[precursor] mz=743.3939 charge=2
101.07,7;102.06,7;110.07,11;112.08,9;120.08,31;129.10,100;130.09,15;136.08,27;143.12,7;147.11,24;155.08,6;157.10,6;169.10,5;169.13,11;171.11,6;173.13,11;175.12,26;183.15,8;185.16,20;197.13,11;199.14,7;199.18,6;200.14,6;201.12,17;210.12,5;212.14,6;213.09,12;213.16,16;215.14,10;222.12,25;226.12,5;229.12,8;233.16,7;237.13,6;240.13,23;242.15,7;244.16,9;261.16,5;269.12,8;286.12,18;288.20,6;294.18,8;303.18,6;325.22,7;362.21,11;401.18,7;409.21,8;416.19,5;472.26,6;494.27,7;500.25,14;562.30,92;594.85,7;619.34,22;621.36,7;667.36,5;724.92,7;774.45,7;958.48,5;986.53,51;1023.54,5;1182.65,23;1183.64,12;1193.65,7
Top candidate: M[Oxidation]K[Formyl]PVPDLVPGNFK (prob. 55%); alternatively [Formyl]-M[Oxidation]KPVPDLVPGNFK (prob. 30%)
These differ only in where the modification sits.
Protein match: Fibrinogen alpha chain (FGA, P02671) | Residues: 226-238 | Species: Homo sapiens
Annotation (first sequence):
101.07,7 n/a;102.06,7 n/a;110.07,11 n/a;112.08,9 n/a;120.08,31 imm. F;129.10,100 y1-H2O+;130.09,15 y1-NH3+;136.08,27 n/a;143.12,7 n/a;147.11,24 y1+;155.08,6 n/a;157.10,6 n/a;169.10,5 n/a;169.13,11 n/a;171.11,6 n/a;173.13,11 n/a;175.12,26 n/a;183.15,8 n/a;185.16,20 n/a;197.13,11 n/a;199.14,7 n/a;199.18,6 n/a;200.14,6 n/a;201.12,17 n/a;210.12,5 n/a;212.14,6 n/a;213.09,12 n/a;213.16,16 n/a;215.14,10 n/a;222.12,25 n/a;226.12,5 n/a;229.12,8 n/a;233.16,7 n/a;237.13,6 n/a;240.13,23 b2-CH4SO+;242.15,7 n/a;244.16,9 n/a;261.16,5 n/a;269.12,8 PGN internal;286.12,18 b2-H2O+;288.20,6 n/a;294.18,8 y2+;303.18,6 n/a;325.22,7 n/a;362.21,11 n/a;401.18,7 b3+;409.21,8 PVPD internal;416.19,5 PGNF internal;472.26,6 a4+;494.27,7 n/a;500.25,14 b4+;562.30,92 y5+;594.85,7 n/a;619.34,22 n/a;621.36,7 PVPDLV internal;667.36,5 n/a;724.92,7 n/a;774.45,7 y7+;958.48,5 n/a;986.53,51 y9+;1023.54,5 n/a;1182.65,23 y11+;1183.64,12 n/a;1193.65,7 n/a

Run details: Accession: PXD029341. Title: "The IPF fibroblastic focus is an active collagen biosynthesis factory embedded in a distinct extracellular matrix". Sample source (organism): Homo sapiens. Conditions of this sample: material: lung tissue, laser capture microdissected; clinical group: non-fibrotic control. Digestion enzyme: trypsin. How were the spectra acquired? On Q Exactive HF, using HCD.